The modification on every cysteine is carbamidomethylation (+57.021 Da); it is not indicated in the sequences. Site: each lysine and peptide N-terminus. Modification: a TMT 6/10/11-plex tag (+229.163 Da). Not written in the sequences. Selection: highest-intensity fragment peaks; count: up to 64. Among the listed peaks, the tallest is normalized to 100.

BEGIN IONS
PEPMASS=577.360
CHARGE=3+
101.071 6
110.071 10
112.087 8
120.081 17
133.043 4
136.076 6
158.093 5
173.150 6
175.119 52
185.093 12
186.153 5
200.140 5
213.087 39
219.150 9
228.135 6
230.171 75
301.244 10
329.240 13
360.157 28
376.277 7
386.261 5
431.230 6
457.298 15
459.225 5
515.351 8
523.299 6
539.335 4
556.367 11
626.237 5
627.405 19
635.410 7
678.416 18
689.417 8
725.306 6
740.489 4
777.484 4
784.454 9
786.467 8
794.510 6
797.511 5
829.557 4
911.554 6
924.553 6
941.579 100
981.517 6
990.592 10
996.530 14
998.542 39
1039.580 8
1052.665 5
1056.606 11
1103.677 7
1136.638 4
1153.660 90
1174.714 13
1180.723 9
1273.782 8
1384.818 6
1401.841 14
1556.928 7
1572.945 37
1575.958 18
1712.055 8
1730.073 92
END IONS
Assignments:
mz,ion
101.071,imm(Q)
112.087,imm(R-NH3)
158.093,y1-NH3+
175.119,y1+
230.171,tag ion
301.244,a1+
329.240,b1+
457.298,b2+
515.351,y2-NH3+
539.335,b3-NH3+
556.367,b3+
627.405,b4+
689.417,y4-NH3+
740.489,b5+
797.511,b6+
911.554,b7+
990.592,y7+
1103.677,y8+
1174.714,y9+
1273.782,y10+
1384.818,y11-NH3+
1401.841,y11+
1730.073,parent+
Hits:
- VQVALGNISSKR - 99%
Modifications: only the fixed ones | Elemental formula: C70[13C]8H138N20[15N]2O21 | Intensity explained: 40% | Backbone bonds with an ion: 8 of 11 | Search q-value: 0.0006 | Observed mass: 1729.058 Da

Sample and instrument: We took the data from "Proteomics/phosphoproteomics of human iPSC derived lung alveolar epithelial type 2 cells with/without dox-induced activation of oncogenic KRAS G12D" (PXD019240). The analysed material came from Homo sapiens. The sample: strain: iPSC line with NKX2-1 GFP and SFTPC tdTomato reporters; material: iPSC-derived alveolar epithelial type 2 cells; genotype: doxycycline-inducible KRAS G12D in AAVS1; extract: whole proteome; tmt mix: doxycycline vs vehicle. Protease: trypsin. Acquisition instrument: Q Exactive HF-X. Fragment m/z values are singly charged equivalents where a charge could be assigned, and as recorded otherwise.